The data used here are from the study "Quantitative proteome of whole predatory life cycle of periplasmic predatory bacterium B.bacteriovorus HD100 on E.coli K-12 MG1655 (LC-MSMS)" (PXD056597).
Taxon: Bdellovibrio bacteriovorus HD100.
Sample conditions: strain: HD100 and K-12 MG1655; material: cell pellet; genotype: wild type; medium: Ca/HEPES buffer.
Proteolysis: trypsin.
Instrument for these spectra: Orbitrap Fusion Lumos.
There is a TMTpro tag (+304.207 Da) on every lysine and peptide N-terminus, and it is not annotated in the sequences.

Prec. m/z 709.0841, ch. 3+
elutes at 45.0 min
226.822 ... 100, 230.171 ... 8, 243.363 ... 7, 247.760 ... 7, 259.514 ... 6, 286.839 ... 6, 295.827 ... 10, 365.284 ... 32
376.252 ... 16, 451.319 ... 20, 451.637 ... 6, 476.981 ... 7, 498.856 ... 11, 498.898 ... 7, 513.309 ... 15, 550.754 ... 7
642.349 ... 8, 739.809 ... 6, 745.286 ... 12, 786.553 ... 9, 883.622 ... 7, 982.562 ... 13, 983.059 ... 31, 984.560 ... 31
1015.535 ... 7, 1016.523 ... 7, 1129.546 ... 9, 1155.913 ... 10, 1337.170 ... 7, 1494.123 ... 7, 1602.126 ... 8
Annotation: 451.32 (y(1)); 883.62 (y(2)); 498.86 (y(3)++); 376.25 (b(1)); 513.31 (b(2)); 642.35 (b(3)); 1129.55 (b(8))
Likeliest peptide: AHEGESVDIKK, probability 99%
Mods: only the fixed ones | Molecular formula: C75[13C]21H160N18[15N]6O28 | Precursor mass error: -2.6 ppm | Source protein: Uncharacterized protein (Bd2227, Q6MKZ9) | Residues: 63-73 | Protein's organism: Bdellovibrio bacteriovorus | Observed mass: 2124.230 Da | Order not shown by the fragments: G4-D8